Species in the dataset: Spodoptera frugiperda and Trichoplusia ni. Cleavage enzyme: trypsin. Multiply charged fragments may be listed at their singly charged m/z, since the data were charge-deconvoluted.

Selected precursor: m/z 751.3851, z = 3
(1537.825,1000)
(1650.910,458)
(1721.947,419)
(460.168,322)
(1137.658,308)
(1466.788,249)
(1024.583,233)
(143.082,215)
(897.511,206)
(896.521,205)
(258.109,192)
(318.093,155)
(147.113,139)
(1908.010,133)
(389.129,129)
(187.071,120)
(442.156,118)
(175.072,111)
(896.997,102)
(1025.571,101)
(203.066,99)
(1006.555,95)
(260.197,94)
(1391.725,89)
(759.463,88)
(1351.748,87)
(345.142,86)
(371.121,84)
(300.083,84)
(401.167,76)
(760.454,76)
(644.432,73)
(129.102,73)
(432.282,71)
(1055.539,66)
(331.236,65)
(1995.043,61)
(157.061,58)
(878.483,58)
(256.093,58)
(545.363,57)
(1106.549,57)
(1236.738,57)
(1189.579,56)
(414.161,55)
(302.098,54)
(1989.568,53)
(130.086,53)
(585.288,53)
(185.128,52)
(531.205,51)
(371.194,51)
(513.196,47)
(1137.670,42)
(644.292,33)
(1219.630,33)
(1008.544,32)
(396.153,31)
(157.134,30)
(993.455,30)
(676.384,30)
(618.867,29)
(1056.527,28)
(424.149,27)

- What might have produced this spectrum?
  {"AAN(+0.98)SDAAIADDVIQHDVLTAIK": 0.99}

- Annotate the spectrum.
  y14 1537.83; y15 1650.91; y16 1721.95; b5 460.17; y10 1137.66; y13 1466.79; y9 1024.58; b2 143.08; y8 896.52; b3 258.11; int. N(+0.98)SD 318.09; y1 147.11; y18 1908.01; int. AN(+0.98)SD 389.13; int. AN(+0.98) 187.07; b5-H2O 442.16; int. N(+0.98)S-CO 175.07; y17²⁺ 897.00; int. N(+0.98)S 203.07; y2 260.20; y7 759.46; y12 1351.75; b4 345.14; int. N(+0.98)SD-H2O 300.08; int. ADDV 401.17; y6 644.43; y1-H2O 129.10; y4 432.28; y20²⁺ 1055.54; y3 331.24; y19 1995.04; y5 545.36; y11 1236.74; int. ADD 302.10; y1-NH3 130.09; int. AI 185.13; b6 531.21; int. DAAI 371.19; b6-H2O 513.20; int. AI-CO 157.13; y12²⁺ 676.38; y11²⁺ 618.87

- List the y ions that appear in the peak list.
  y1, y2, y3, y4, y5, y6, y7, y8, y9, y10, y11, y12, y13, y14, y15, y16, y17, y18, y19 and y20.

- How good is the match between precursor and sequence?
  The error is +0.1 ppm, given a calculated m/z of 751.3850.

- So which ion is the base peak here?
  The ion at m/z 1537.825 is y14, corresponding to the last 14 residues (ADDVIQHDVLTAIK), charge 1+.